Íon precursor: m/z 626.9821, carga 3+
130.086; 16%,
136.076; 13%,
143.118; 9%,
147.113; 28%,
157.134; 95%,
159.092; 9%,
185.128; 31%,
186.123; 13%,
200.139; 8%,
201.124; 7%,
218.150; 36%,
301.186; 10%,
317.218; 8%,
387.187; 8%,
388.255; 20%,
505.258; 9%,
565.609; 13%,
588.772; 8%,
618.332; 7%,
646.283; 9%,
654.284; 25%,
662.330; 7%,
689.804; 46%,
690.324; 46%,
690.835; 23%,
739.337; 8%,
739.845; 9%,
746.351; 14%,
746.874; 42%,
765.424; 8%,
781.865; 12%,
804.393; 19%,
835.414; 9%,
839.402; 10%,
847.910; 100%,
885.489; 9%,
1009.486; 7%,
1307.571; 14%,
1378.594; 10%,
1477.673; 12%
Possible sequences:
1. ALSDLGHYREAYDAVAK: probable
PTMs: none
Elemental formula: C83H127N23O27
Calculated monoisotopic mass: 1877.9272 Da
Cleavages seen: 7 of 16
Species: Mus musculus
Annotation:
130.086; 16% [y1-NH3],
136.076; 13% [Y immonium],
143.118; 9% [unassigned],
147.113; 28% [y1],
157.134; 95% [a2],
159.092; 9% [unassigned],
185.128; 31% [b2],
186.123; 13% [unassigned],
200.139; 8% [y2-H2O],
201.124; 7% [y2-NH3],
218.150; 36% [y2],
301.186; 10% [unassigned],
317.218; 8% [y3],
387.187; 8% [b4],
388.255; 20% [y4],
505.258; 9% [unassigned],
565.609; 13% [y15^3],
588.772; 8% [unassigned],
618.332; 7% [unassigned],
646.283; 9% [unassigned],
654.284; 25% [unassigned],
662.330; 7% [unassigned],
689.804; 46% [unassigned],
690.324; 46% [unassigned],
690.835; 23% [unassigned],
739.337; 8% [unassigned],
739.845; 9% [unassigned],
746.351; 14% [b13^2],
746.874; 42% [y13^2],
765.424; 8% [unassigned],
781.865; 12% [b14^2],
804.393; 19% [y14^2],
835.414; 9% [unassigned],
839.402; 10% [b8-H2O],
847.910; 100% [y15^2],
885.489; 9% [unassigned],
1009.486; 7% [unassigned],
1307.571; 14% [unassigned],
1378.594; 10% [unassigned],
1477.673; 12% [unassigned]

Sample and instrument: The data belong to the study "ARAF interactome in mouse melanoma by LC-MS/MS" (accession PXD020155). The biological material was derived from Mus musculus. The sample: strain: NRAS-mutated mouse melanoma cells; material: cultured melanoma cells; medium: HAM F-12 with 10% fetal bovine serum; extract: anti-ARAF immunoprecipitation, on-bead tryptic digest. Cleavage enzyme: trypsin. Fragment spectra were generated by HCD and measured on Q Exactive HF-X.